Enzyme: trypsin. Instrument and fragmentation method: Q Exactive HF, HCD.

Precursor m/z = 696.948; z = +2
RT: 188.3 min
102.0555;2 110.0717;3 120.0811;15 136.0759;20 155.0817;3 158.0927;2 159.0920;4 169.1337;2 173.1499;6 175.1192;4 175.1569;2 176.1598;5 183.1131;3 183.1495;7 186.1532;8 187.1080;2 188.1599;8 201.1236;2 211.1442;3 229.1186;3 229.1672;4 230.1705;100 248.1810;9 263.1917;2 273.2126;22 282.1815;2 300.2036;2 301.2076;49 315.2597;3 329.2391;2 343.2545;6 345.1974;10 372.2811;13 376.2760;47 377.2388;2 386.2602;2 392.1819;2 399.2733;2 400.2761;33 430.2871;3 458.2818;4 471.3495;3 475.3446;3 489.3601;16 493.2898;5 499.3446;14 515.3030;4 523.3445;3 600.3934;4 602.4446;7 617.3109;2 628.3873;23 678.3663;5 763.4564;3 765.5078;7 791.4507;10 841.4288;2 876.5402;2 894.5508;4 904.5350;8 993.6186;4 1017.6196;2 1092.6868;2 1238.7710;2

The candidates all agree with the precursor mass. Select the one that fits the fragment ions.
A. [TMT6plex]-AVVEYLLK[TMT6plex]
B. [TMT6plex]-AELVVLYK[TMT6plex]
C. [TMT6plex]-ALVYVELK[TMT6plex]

Chosen: A ([TMT6plex]-AVVEYLLK[TMT6plex]). b and y ions that find a matching peak: 14 for A, 4 for B and 6 for C.

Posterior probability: 0.99
Identified fragments:
* 102.0555 = E immonium
* 136.0759 = Y immonium
* 201.1236 = int(VE-CO)
* 229.1186 = int(VE)
* 230.1705 = whole tag
* 273.2126 = a1
* 301.2076 = b1
* 372.2811 = a2
* 376.2760 = y1
* 392.1819 = int(VEY)
* 400.2761 = b2
* 471.3495 = a3
* 489.3601 = y2
* 499.3446 = b3
* 600.3934 = a4
* 602.4446 = y3
* 628.3873 = b4
* 763.4564 = a5
* 765.5078 = y4
* 791.4507 = b5
* 876.5402 = y5-H2O
* 894.5508 = y5
* 904.5350 = b6
* 993.6186 = y6
* 1017.6196 = b7
* 1092.6868 = y7